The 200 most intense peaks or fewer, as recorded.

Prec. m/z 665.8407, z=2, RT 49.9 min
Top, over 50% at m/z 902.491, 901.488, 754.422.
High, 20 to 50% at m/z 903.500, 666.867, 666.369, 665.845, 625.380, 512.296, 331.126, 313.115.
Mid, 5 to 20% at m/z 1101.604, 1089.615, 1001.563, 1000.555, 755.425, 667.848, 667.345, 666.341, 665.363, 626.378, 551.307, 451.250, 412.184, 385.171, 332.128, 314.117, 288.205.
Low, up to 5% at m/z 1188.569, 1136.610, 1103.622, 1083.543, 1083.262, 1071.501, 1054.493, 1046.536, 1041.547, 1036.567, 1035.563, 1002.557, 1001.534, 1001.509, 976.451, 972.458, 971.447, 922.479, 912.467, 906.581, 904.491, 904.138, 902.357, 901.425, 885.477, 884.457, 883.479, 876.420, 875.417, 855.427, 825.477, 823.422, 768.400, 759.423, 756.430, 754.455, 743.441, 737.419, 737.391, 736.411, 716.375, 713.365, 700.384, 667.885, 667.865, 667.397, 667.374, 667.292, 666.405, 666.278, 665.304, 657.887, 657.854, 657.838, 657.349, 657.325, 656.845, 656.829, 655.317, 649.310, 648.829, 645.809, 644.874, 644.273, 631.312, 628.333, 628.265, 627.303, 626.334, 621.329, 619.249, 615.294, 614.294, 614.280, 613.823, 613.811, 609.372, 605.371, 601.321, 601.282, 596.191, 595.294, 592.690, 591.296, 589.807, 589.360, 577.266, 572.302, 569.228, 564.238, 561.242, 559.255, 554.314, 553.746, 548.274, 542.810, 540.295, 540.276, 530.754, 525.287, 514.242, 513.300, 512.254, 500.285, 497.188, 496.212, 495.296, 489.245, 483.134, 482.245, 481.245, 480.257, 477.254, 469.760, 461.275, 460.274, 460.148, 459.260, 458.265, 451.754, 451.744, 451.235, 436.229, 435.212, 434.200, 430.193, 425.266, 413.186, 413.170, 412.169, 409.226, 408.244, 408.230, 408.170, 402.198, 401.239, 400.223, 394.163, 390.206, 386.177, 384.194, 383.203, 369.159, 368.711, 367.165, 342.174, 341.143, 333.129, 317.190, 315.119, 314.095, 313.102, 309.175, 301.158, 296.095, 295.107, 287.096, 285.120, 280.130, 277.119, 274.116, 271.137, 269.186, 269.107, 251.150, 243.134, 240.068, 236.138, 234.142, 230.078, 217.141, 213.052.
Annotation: 288.21 (y2 +IR) | 425.27 (y3 +H) | 512.30 (y4 +S) | 625.38 (y5 +I) | 754.42 (y6 +E) | 901.49 (y7 +F) | 451.25 (y7++) | 1000.56 (y8 +V) | 1101.60 (y9 +T) | 551.31 (y9++) | 230.08 (b2 +DN) | 331.13 (b3 +T) | 430.19 (b4 +V) | 577.27 (b5 +F) | 736.41 (y6-H2O) | 737.39 (y6-NH3) | 368.71 (y6-H2O++) | 883.48 (y7-H2O) | 884.46 (y7-NH3) | 213.05 (b2-NH3) | 313.12 (b3-H2O) | 314.10 (b3-NH3) | 412.18 (b4-H2O) | 413.17 (b4-NH3) | 559.26 (b5-H2O) | 402.20 (a4) | 656.83 (p-H2O++) | 657.33 (p-NH3++) | 665.85 (p++) | 243.13 (int. EI) | 251.15 (int. HI) | 277.12 (int. FE) | 390.21 (int. FEI) | 314.12 (b3-H2O iso1) | 315.12 (b3-H2O iso2) | 332.13 (b3 iso1) | 333.13 (b3 iso2) | 413.19 (b4-H2O iso1) | 451.75 (y7++ iso1) | 513.30 (y4 iso1) | 626.38 (y5 iso1) | 666.34 (p++ iso1) | 737.42 (y6-H2O iso1) | 755.43 (y6 iso1) | 756.43 (y6 iso2) | 902.49 (y7 iso1) | 903.50 (y7 iso2) | 1001.56 (y8 iso1)
Suggested sequence: DNTVFEISHIR
Certainty: 99%
Modified residues: none
Formula: C58H91N17O19
Intensity explained: 56%
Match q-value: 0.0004
Neutral mass: 1329.667 Da
Residues whose order the peaks leave open: D1-N2, I10-R11

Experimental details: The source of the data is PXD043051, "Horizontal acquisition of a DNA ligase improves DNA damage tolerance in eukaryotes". The specimen is from Adineta vaga. Conditions of this sample: material: whole animal soluble protein extract. Protease: trypsin. Acquisition instrument: timsTOF Pro.